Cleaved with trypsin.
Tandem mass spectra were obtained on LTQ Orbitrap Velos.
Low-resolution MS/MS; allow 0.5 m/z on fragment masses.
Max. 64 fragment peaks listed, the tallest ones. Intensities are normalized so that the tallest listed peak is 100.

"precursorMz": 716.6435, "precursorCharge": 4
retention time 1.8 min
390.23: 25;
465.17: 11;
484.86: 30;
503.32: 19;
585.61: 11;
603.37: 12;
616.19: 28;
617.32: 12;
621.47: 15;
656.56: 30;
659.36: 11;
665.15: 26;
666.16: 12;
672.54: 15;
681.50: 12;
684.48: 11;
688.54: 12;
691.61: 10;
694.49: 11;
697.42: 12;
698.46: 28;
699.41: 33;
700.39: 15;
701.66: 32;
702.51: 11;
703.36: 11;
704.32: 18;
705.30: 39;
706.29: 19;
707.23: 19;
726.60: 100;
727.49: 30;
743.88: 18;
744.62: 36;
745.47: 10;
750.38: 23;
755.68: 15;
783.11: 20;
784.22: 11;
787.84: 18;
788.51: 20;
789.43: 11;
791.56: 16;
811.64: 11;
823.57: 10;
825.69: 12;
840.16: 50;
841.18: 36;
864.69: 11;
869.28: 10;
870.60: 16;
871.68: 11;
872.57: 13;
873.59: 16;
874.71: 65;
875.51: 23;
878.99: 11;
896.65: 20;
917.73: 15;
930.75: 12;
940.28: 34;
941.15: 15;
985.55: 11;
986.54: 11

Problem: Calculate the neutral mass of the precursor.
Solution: (m/z − 1.00728) × 4 = 2862.545 Da.

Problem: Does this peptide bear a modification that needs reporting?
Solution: No reportable modification.

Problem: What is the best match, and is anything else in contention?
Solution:
1. IEFLIQQLSINLPIADHAGALHFFR (prob. 99%)

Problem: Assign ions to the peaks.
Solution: b3 = 390.23, b4 = 503.32, y13²⁺ = 726.60, b6 = 744.62, b6 13C = 745.47, b13²⁺ = 755.68, y14²⁺ = 783.11, y15²⁺ = 840.16, b7 = 872.57, y23³⁺ = 874.71, y17²⁺ = 940.28, b8 = 985.55

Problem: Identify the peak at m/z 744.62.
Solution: The m/z 744.62 peak is b6, meaning the first 6 residues (IEFLIQ), charge 1+.

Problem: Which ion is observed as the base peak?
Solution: mz=726.60; ion=y13²⁺; description=the last 13 residues (PIADHAGALHFFR), charge 2+

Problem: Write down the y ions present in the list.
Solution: y13, y14, y15, y17 and y23.

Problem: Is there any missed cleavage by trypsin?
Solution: None present.